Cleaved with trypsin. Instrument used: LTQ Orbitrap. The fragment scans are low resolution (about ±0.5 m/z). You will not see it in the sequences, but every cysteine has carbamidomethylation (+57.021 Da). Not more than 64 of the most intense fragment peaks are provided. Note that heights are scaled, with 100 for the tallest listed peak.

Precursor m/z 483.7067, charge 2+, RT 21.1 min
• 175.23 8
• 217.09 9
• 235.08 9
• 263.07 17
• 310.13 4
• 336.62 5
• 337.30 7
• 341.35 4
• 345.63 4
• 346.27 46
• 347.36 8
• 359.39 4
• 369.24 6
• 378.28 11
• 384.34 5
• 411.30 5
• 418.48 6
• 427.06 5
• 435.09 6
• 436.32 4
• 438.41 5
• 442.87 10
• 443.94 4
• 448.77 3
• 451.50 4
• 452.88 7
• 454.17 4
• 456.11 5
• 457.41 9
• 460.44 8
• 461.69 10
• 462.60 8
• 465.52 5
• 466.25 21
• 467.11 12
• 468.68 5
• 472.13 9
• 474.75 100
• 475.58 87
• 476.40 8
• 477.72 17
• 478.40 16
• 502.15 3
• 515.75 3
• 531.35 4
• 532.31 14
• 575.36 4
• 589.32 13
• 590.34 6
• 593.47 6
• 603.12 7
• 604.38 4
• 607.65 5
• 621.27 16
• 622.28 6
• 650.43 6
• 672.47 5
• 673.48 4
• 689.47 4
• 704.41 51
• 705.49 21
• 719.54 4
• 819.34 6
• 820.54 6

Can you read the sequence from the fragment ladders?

The 2+ precursor at m/z 483.7067 corresponds to a neutral mass of 965.399 Da.

y ladder, starting at 19.018 for water plus a proton, read from the C-terminus:
y1 175.23: +156.21 = R
y3 346.27: +171.04 = a gap that fits G + N (order open)
y4 532.31: +186.04 = W
y5 589.32: +57.01 = G
y6 704.41: +115.09 = D
y7 819.34: +114.93 = D
Remaining mass between the last y ion and MH+: 147.07 = F

With a proton (1.007) as the starting point, the b ladder from the N-terminus reads:
b2 263.07: +262.06 = a gap that fits D + F, or D + M(+15.99), or M + M, or V + Y (order open)
b3 378.28: +115.21 = D
b5 621.27: +242.99 = a gap that fits D + K/Q, or E + N, or G + W, or R + S (order open)
MH+ - H2O - last b ion: 327.13 = an unresolved gap

Putting the steps together: FDDGW{171.04}R. This is not a full sequence.

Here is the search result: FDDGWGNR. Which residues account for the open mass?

171.04 Da is GN, whose residues add up to 171.064.
Total: 965.399 Da calculated, 965.399 Da from the precursor.

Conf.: 99%
Fragment matches:
175.23  y1
346.27  y3
532.31  y4
589.32  y5
704.41  y6
819.34  y7
263.07  b2
378.28  b3
621.27  b5
235.08  a2
474.75  parent-H2O²⁺
590.34  y5+i
622.28  b5+i
705.49  y6+i